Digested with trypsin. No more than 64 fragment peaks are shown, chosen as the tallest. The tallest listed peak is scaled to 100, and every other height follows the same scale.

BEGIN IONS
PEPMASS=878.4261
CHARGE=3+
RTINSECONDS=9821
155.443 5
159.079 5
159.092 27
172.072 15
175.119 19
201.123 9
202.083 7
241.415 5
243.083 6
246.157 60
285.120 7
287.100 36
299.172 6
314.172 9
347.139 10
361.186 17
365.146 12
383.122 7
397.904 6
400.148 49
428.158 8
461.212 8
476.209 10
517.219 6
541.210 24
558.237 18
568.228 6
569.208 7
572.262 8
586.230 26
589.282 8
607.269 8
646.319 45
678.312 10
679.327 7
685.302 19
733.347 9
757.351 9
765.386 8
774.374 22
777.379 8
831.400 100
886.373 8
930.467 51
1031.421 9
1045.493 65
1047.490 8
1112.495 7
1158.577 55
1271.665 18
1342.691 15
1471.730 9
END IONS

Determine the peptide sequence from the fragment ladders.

Precursor m/z 878.4261, charge 3+, neutral mass 2632.256 Da.

The y-ion series, read from the C-terminus, with a start of 19.018 (water plus a proton):
y1 175.119: +156.101 = R
y2 246.157: +71.038 = A
y3 361.186: +115.029 = D
y4 476.209: +115.023 = D
y6 646.319: +170.110 = a gap that fits A + V, or G + L/I (order open)
y7 774.374: +128.055 = Q
y8 831.400: +57.026 = G
y9 930.467: +99.067 = V
y10 1045.493: +115.026 = D
y11 1158.577: +113.084 = L/I
y12 1271.665: +113.088 = L/I
y13 1342.691: +71.026 = A
y14 1471.730: +129.039 = E
Remaining mass between the last y ion and MH+: 1161.53 = unidentified residues

The b series goes from the N-terminus, and its starting value is a proton (1.007):
b? 285.120: +284.113 = a gap that fits F + H, or H + M(+15.99) (order open)
b? 400.148: +115.028 = D
b? 586.230: +186.082 = W
b? 685.302: +99.072 = V
b? 886.373: +201.071 = a gap that fits N + S (order open)

Joining the ladders at b 886.373 and y 1471.730: 276.17 = unidentified residues

Together the steps give {284.113}DWV{201.071}{276.17}EALLDVGQ{170.110}DDAR, with each open stretch written as its mass. L stands for leucine or isoleucine, which have the same mass.

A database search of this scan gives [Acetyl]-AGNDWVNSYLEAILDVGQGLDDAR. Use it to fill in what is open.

284.113 = [Acetyl]-AGN (calculated 284.112)
201.071 = NS (calculated 201.075)
276.17 = YL (calculated 276.147)
170.110 = GL (calculated 170.106)
The whole peptide comes to 2632.241 Da, against 2632.256 measured.

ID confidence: 0.90
Ions assigned: 175.119 [y1], 246.157 [y2], 361.186 [y3], 476.209 [y4], 646.319 [y6], 774.374 [y7], 831.400 [y8], 930.467 [y9], 1045.493 [y10], 1158.577 [y11], 1271.665 [y12], 1342.691 [y13], 1471.730 [y14], 285.120 [b3], 400.148 [b4], 586.230 [b5], 685.302 [b6], 886.373 [b8], 572.262 [y5-NH3], 757.351 [y7-NH3], 383.122 [b4-NH3], 569.208 [b5-NH3], 1031.421 [b9-H2O], 558.237 [a5], 172.072 [int GN], 202.083 [int NS], 287.100 [int GND], 299.172 [int QGL], 314.172 [int LEA], 347.139 [int NSY-H2O], 365.146 [int NSY], 159.092 [immonium W]